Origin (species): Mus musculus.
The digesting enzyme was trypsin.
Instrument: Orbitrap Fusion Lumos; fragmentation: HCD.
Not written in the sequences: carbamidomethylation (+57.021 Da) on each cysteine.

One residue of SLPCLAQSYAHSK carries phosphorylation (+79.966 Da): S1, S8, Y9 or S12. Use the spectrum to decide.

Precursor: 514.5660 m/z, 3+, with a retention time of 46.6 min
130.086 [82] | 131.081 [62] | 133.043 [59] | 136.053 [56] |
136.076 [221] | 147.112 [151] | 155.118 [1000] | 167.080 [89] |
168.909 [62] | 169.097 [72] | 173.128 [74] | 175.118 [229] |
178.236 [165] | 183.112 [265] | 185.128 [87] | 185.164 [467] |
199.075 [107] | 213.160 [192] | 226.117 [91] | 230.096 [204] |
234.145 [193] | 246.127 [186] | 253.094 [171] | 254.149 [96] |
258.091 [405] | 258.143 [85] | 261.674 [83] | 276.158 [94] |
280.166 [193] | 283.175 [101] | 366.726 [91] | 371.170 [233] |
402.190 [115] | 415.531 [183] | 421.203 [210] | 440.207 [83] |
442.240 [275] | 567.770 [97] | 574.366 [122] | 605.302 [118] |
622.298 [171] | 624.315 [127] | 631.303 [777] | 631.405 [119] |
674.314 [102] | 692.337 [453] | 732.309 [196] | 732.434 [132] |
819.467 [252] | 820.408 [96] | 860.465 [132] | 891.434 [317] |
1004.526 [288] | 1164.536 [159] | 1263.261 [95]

Looking at y11 2+ at 631.303, y6 at 692.337 and y8 at 891.434, the match is with S1, not with S8. S1 fits y11 2+ at 631.303, y6 at 692.337 and y8 at 891.434; the alternative, Y9, fails to. Agreement with y11 2+ at 631.303, y6 at 692.337 and y8 at 891.434 is found for S1 but not for S12. S[+79.9663]LPCLAQSYAHSK, with S1 as the site.

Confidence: confident, 99%
Explained peaks:
| m/z | ion |
|---|---|
| 130.086 | y1-NH3 |
| 133.043 | C(cam) immonium |
| 136.076 | Y immonium |
| 147.112 | y1 |
| 183.112 | b2-H3PO4 |
| 185.128 | internal-LA |
| 230.096 | internal-PC-CO |
| 234.145 | y2 |
| 253.094 | a2 |
| 258.091 | internal-PC |
| 280.166 | b3-H3PO4 |
| 402.190 | y7-NH3 2+ |
| 421.203 | y11 3+ |
| 442.240 | y4 |
| 605.302 | y5 |
| 622.298 | y11-H2O 2+ |
| 624.315 | b6-H3PO4 |
| 631.303 | y11 2+ |
| 674.314 | y6-H2O |
| 692.337 | y6 |
| 820.408 | y7 |
| 891.434 | y8 |
| 1004.526 | y9 |
| 1164.536 | y10 |